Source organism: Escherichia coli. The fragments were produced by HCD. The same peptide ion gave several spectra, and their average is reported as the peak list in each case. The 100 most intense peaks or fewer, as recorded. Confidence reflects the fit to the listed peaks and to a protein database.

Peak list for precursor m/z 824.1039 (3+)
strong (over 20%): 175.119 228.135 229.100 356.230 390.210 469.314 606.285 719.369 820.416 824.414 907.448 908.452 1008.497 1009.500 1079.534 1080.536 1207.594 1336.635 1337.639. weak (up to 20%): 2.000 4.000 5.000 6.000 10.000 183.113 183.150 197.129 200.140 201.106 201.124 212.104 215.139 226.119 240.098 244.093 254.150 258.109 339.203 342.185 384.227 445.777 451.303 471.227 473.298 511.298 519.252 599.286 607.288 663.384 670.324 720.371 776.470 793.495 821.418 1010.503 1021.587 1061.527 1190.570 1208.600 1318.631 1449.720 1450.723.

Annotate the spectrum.
175.12 y1, 390.21 y3, 519.25 y4, 606.29 y5, 719.37 y6, 820.42 y7, 907.45 y8, 1008.50 y9, 1079.53 y10, 1207.59 y11, 1336.64 y12, 1449.72 y13, 228.14 b2, 356.23 b3, 469.31 b4, 793.50 b7, 445.78 b8++, 1021.59 b9, 511.30 b9++, 1061.53 y10-H2O, 1190.57 y11-NH3, 1318.63 y12-H2O, 339.20 b3-NH3, 451.30 b4-H2O, 776.47 b7-NH3, 200.14 a2, 183.11 int(LS-H2O), 197.13 int(TL-H2O), 201.11 int(PM-CO), 201.12 int(LS), 212.10 int(NP), 215.14 int(TL), 229.10 int(PM), 240.10 int(EQ-H2O), 258.11 int(EQ), 342.19 int(PMI), 471.23 int(PMIE), 599.29 int(PMIEQ), 670.32 int(PMIEQA), 607.29 y5 isotope, 720.37 y6 isotope, 821.42 y7 isotope, 908.45 y8 isotope, 1009.50 y9 isotope, 1010.50 y9 2nd isotope, 1080.54 y10 isotope, 1208.60 y11 isotope, 1337.64 y12 isotope, 1450.72 y13 isotope

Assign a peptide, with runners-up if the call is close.
INKLPLNPMIEQATSTLSESQR
Estimated probability: 0.99
Lower-ranked matches: none in contention

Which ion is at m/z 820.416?
The annotation at m/z 820.416 is y7, which stands for the last 7 residues (TLSESQR), charge 1+.

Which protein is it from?
Intermembrane transport protein PqiB (pqiB, P43671), residues 428 to 449.

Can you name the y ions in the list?
y1, y3, y4, y5, y6, y7, y8, y9, y10, y11, y12 and y13.

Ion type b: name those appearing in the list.
b2, b3, b4, b7, b8 and b9.